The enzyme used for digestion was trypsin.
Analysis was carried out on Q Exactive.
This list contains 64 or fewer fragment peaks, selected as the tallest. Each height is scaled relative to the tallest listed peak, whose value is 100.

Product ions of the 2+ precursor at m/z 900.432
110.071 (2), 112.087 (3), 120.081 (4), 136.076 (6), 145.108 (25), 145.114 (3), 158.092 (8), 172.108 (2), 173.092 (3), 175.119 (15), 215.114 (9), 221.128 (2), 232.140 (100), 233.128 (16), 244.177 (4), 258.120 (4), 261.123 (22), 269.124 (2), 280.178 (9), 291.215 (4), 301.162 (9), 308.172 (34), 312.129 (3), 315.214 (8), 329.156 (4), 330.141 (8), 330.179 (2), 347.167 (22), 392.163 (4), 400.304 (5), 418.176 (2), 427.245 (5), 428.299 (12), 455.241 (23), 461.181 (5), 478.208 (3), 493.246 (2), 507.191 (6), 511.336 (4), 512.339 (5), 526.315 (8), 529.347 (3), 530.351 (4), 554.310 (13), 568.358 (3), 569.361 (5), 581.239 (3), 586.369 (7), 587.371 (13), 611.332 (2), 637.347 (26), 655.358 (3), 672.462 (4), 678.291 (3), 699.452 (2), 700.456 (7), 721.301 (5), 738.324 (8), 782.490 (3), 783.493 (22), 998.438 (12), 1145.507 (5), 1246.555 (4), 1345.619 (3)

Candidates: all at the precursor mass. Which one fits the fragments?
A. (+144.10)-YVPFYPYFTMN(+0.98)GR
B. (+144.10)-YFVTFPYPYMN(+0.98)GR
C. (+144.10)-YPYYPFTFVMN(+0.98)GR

B fits best. The number of matched b and y ions is 5 for A, 13 for B and 5 for C.

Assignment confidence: 99%
Explained peaks: R-NH3 immonium = 112.087, F immonium = 120.081, Y immonium = 136.076, cleaved tag = 145.108, y1-NH3 = 158.092, y1 = 175.119, y2-NH3 = 215.114, y2 = 232.140, PY-CO internal = 233.128, PY internal = 261.123, a1 = 280.178, b1 = 308.172, y3-H2O = 329.156, y3-NH3 = 330.141, y3 = 347.167, PYM internal = 392.163, a2 = 427.245, b2 = 455.241, y4-NH3 = 461.181, y4 = 478.208, PYMN(+0.98) internal = 507.191, a3 = 526.315, b3 = 554.310, b4-H2O = 637.347, b4 = 655.358, y6-NH3 = 721.301, y6 = 738.324, y8 = 998.438, y9 = 1145.507, y10 = 1246.555, y11 = 1345.619